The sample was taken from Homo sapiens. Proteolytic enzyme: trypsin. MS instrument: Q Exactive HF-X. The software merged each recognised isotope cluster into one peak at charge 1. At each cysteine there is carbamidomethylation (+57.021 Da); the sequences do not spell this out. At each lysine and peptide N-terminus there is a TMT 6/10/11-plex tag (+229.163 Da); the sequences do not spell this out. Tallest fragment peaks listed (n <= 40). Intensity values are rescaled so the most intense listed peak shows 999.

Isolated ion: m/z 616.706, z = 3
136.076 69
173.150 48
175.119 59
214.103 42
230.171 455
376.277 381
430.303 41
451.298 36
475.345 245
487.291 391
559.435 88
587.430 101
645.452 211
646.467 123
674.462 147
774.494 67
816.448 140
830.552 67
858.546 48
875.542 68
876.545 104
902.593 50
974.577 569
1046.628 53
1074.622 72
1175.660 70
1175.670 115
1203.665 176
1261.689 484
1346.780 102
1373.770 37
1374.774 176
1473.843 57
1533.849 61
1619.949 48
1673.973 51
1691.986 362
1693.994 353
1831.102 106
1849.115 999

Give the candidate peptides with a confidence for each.
1. KSPSDTEGLVK | 99%

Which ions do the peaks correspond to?
tag ion (230.171), y1 (376.277), y2 (475.345), b5²⁺ (487.291), a1 (559.435), b1 (587.430), y4 (645.452), a2 (646.467), b2 (674.462), y5 (774.494), a4 (830.552), b4 (858.546), y6 (875.542), a6 (1046.628), b6 (1074.622), a7 (1175.670), b7 (1203.665), y10 (1261.689), b9 (1373.770)

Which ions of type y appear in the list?
y1, y2, y4, y5, y6 and y10.

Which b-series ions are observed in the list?
b1, b2, b4, b5, b6, b7 and b9.

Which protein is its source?
Myelin protein zero-like protein 1 (MPZL1, O95297), residues 218 to 228.

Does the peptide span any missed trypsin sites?
The missed-cleavage count is 1, with no cut after K1.